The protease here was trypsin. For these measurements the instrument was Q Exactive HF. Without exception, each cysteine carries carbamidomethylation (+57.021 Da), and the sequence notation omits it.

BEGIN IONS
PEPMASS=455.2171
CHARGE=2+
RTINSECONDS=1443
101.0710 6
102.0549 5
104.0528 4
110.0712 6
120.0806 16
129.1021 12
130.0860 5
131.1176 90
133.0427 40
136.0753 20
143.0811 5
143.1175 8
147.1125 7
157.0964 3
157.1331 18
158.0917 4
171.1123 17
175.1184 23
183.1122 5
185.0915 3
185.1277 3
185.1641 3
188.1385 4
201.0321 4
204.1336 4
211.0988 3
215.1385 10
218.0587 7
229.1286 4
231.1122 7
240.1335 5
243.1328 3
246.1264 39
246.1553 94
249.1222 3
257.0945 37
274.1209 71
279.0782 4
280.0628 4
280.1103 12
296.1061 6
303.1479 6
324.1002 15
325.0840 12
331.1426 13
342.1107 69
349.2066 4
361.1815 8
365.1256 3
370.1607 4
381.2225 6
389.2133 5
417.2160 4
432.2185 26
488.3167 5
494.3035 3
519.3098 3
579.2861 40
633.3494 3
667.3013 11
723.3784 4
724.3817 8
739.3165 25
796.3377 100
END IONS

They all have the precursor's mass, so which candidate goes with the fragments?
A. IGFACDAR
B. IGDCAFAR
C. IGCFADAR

C: IGCFADAR. b and y ions that find a matching peak: 8 for A, 6 for B and 10 for C.

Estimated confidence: near certain, 99%
Interpreted peaks:
y1: 175.1184
y2: 246.1553
y3: 361.1815
y4: 432.2185
y5: 579.2861
y6: 739.3165
y6^2: 370.1607
y7: 796.3377
b2: 171.1123
b3: 331.1426
y1-17: 158.0917
y2-17: 229.1286
a2: 143.1175
a3: 303.1479
GCF internal: 365.1256
imm(F): 120.0806
imm(C(cam)): 133.0427